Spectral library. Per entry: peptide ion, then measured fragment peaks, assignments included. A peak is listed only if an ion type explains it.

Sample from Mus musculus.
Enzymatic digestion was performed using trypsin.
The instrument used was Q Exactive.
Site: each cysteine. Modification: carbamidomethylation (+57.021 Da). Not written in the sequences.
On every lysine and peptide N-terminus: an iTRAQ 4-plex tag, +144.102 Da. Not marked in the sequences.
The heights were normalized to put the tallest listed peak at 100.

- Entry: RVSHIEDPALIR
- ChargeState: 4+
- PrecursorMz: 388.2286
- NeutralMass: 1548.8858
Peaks
  102.055 7 "imm(E)"
  110.071 66 "imm(H)"
  145.108 94 "intact tag"
  158.093 26 "y1-NH3"
  175.119 100 "y1"
  271.176 20 "y2-NH3"
  288.203 38 "y2"
  303.684 7 "b4-H2O 2+"
  312.689 43 "b4 2+"
  369.230 11 "b5 2+"
  401.287 48 "y3"
  433.752 15 "b6 2+"
  472.324 23 "y4"
  487.306 10 "b3"
  491.266 26 "b7 2+"
  569.378 12 "y5"
  596.376 21 "a4"
  624.371 66 "b4"
$$$$
Confidence: almost certain

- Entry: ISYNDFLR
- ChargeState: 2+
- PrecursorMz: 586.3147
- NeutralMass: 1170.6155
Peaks
  112.087 3 "imm(R-NH3)"
  120.081 20 "imm(F)"
  136.076 7 "imm(Y)"
  145.108 55 "intact tag"
  157.109 2 "y1-H2O"
  158.092 11 "y1-NH3"
  175.119 62 "y1"
  223.108 7 "int(SY-CO)"
  230.077 5 "int(ND)"
  230.198 12 "a1"
  233.165 8 "int(FL-CO)"
  235.108 3 "int(DF-CO)"
  251.103 5 "int(SY)"
  258.193 15 "b1"
  261.160 5 "int(FL)"
  263.103 3 "int(DF)"
  271.176 11 "y2-NH3"
  278.113 3 "int(YN)"
  288.203 6 "y2"
  345.225 6 "b2"
  377.146 8 "int(NDF)"
  393.141 7 "int(YND)"
  418.245 8 "y3-NH3"
  435.271 68 "y3"
  480.173 12 "int(SYND)"
  480.294 6 "a3"
  490.278 3 "b3-H2O"
  508.289 7 "b3"
  533.272 4 "y4-NH3"
  550.299 6 "y4"
  577.310 3 "prec-H2O 2+"
  622.332 11 "b4"
  647.315 6 "y5-NH3"
  664.342 11 "y5"
  720.334 3 "b5-NH3"
  737.360 45 "b5"
  827.405 16 "y6"
  856.433 5 "a6"
  884.428 9 "b6"
  896.428 4 "y7-H2O"
  897.412 6 "y7-NH3"
  914.437 100 "y7"
  997.511 2 "b7"
$$$$
Confidence: almost certain

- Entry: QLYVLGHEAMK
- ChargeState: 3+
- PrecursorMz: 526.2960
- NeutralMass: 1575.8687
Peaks
  110.071 100 "imm(H)"
  136.076 29 "imm(Y)"
  145.109 26 "intact tag"
  167.093 17 "int(GH-CO)"
  195.088 15 "int(GH)"
  239.114 5 "int(HE-CO)"
  267.108 10 "int(HE)"
  273.168 22 "b1"
  277.154 7 "int(LY)"
  291.215 77 "y1"
  324.130 8 "int(GHE)"
  380.200 26 "y5 2+"
  386.252 30 "b2"
  408.711 10 "y6 2+"
  422.255 52 "y2"
  465.253 7 "y7 2+"
  478.277 13 "b7 2+"
  493.292 90 "y3"
  520.292 6 "prec-H2O 3+"
  521.321 22 "a3"
  542.799 15 "b8 2+"
  549.315 95 "b3"
  604.325 29 "y4-H2O"
  620.388 16 "a4"
  622.335 77 "y4"
  648.385 77 "b4"
  759.393 12 "y5"
  761.469 19 "b5"
  816.416 27 "y6"
  818.491 40 "b6"
  929.501 12 "y7"
  1028.568 5 "y8"
$$$$
Confidence: almost certain